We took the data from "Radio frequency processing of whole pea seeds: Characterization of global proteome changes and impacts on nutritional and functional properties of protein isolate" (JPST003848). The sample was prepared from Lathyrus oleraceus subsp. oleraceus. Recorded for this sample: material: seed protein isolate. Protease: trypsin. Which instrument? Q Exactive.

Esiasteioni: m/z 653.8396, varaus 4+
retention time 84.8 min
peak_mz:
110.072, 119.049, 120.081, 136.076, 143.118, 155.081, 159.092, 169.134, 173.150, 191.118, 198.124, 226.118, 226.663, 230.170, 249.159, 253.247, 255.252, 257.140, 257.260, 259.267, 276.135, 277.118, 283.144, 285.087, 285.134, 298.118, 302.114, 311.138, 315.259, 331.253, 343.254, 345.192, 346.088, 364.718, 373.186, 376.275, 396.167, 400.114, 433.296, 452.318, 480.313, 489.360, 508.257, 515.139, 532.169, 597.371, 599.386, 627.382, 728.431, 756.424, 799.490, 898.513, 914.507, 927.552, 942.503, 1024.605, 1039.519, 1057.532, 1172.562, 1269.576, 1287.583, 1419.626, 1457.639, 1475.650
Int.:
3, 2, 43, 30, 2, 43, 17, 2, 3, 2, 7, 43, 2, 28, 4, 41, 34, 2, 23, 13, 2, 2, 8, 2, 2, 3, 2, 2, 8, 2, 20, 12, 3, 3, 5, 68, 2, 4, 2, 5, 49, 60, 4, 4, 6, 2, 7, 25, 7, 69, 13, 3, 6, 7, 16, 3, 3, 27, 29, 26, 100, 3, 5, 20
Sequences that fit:
- (tmt)-IHFEWDDDMGIPGAFYIK(tmt): 0.99
Chemical formula: C118[13C]8H180N24[15N]2O32S
Calculated mass: 2611.3187 Da
Intensity explained: 82%
Ions assigned: 376.28 y1, 489.36 y2, 799.49 y4, 927.55 y6, 1024.61 y7, 343.25 b1, 480.31 b2, 627.38 b3, 756.42 b4, 942.50 b5, 1057.53 b6, 1172.56 b7, 1287.58 b8, 1475.65 b10, 1039.52 b6-H2O, 1269.58 b8-H2O, 1457.64 b10-H2O, 315.26 a1, 452.32 a2, 599.39 a3, 728.43 a4, 914.51 a5, 155.08 int. PG, 226.12 int. PGA, 257.14 int. HF-CO, 276.14 int. GAF, 277.12 int. FE, 283.14 int. FY-CO, 285.13 int. HF, 302.11 int. WD, 311.14 int. FY, 346.09 int. DDD, 373.19 int. PGAF, 532.17 int. WDDD, 110.07 Imm-H, 120.08 Imm-F, 136.08 Imm-Y, 159.09 Imm-W, 230.17 cleaved tag